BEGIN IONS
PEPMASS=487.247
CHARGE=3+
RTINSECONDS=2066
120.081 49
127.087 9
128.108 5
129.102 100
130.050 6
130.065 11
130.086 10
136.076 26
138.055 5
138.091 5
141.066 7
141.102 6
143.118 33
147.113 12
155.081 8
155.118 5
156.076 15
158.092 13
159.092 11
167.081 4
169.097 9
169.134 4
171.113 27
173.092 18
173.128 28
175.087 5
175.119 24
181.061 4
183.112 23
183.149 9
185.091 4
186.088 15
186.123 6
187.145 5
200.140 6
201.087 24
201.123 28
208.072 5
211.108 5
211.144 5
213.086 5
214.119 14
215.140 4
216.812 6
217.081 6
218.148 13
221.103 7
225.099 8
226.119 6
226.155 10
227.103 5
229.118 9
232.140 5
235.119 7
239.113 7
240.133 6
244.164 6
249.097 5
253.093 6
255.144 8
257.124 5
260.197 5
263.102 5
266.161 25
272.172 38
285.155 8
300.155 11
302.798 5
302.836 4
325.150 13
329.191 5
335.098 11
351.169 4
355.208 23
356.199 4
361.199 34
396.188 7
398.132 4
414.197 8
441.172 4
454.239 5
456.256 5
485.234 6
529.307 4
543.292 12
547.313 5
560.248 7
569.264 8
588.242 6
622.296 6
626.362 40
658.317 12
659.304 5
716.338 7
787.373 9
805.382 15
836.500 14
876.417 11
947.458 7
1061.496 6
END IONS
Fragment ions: 120.08 imm F, 143.12 a2, 171.11 b2, 200.14 y2-H2O, 201.12 y2-NH3, 218.15 y2, 257.12 NAA internal, 285.16 VNA internal, 300.16 b3, 355.21 y3, 414.20 AEVN internal, 441.17 DSTH internal, 454.24 STHK internal, 456.26 y4, 543.29 y5, 658.32 y6, 787.37 y7-H2O, 805.38 y7, 876.42 y8, 947.46 y9, 1061.50 y10
Interpretation: VAEVNAAFDSTHKA
Match confidence: 0.90
Mods: none; Bond coverage: 11 of 13; Protein match: Hydrophobic surface binding protein A-domain-containing protein (ALT_0314, A0AAN6BRX2); Residues: 159-172; Measured neutral mass: 1458.719 Da; Specificity: one end was not made by the enzyme; Residues the ladder does not order: V1-A2, K13-A14

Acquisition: Sample conditions: material: conidial surface peptides (trypsin shaving); medium: potato dextrose agar. Proteins were proteolysed with trypsin. Run on Q Exactive HF.